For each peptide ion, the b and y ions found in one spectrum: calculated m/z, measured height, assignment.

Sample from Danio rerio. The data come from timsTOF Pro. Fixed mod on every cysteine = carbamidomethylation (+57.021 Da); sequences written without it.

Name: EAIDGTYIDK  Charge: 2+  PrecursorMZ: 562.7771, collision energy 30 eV
262.140 100 y2
314.171 15 b3
375.224 57 y3
429.198 13 b4
538.287 67 y4
639.335 26 y5
696.356 44 y6
811.383 97 y7
924.467 22 y8
978.441 31 b9
995.504 8 y9

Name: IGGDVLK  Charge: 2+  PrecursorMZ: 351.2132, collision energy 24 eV
260.197 31 y2
343.161 18 b4
359.265 23 y3
442.230 27 b5
474.292 40 y4
531.314 23 y5
555.314 22 b6
588.335 100 y6

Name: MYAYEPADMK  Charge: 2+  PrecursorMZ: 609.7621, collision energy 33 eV
278.153 11 y2
295.111 37 b2
366.148 41 b3
393.180 34 y3
464.217 15 y4
529.212 6 b4
561.270 100 y5
658.254 3 b5
690.313 25 y6
853.376 21 y7
924.413 21 y8
941.371 7 b8
1087.476 9 y9

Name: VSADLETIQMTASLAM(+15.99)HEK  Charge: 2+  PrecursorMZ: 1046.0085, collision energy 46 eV
373.172 63 b4
413.214 46 y3
486.256 44 b5
560.250 52 y4
615.298 37 b6
631.287 27 y5
716.346 34 b7
744.371 44 y6
829.430 63 b8
831.403 36 y7
902.440 51 y8
957.489 57 b9
1003.488 100 y9
1088.529 43 b10
1134.528 52 y10
1262.587 10 y11
1347.646 23 b13
1375.671 8 y12
1476.719 41 y13
1531.767 8 b15
1678.803 8 b16

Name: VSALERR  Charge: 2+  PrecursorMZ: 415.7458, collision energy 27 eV
331.220 54 y2
371.229 53 b4
460.263 58 y3
500.271 14 b5
573.347 44 y4
644.384 37 y5
656.373 48 b6
731.416 100 y6

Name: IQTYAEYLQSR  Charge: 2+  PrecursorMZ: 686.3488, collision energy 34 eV
242.150 90 b2
262.151 59 y2
343.198 16 b3
390.210 19 y3
503.294 100 y4
506.261 33 b4
577.298 14 b5
666.357 71 y5
706.341 86 b6
795.400 78 y6
866.437 98 y7
1029.500 33 y8
1130.548 60 y9
1258.606 14 y10

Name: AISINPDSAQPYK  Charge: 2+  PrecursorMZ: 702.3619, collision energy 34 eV
272.160 38 b3
310.176 37 y2
385.245 10 b4
407.229 100 y3
499.287 37 b5
535.287 22 y4
596.340 25 b6
606.325 23 y5
693.357 16 y6
711.367 39 b7
808.384 20 y7
905.436 38 y8
997.495 16 b10
1019.479 42 y9
1132.563 18 y10
1219.595 24 y11

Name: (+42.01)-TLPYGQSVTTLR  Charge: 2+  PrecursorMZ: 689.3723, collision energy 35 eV
257.150 43 b2
354.202 22 b3
389.251 10 y3
490.298 24 y4
517.266 38 b4
589.367 35 y5
676.399 98 y6
804.457 34 y7
861.479 100 y8
1024.542 50 y9
1121.595 19 y10

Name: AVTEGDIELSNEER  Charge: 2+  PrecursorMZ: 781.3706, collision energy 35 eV
272.160 22 b3
304.162 19 y2
401.203 26 b4
433.204 14 y3
458.225 11 b5
547.247 28 y4
573.251 51 b6
634.279 100 y5
686.336 40 b7
747.363 57 y6
815.378 21 b8
876.406 96 y7
928.462 19 b9
989.490 39 y8
1104.517 13 y9
1161.538 41 y10
1290.581 12 y11
1391.629 19 y12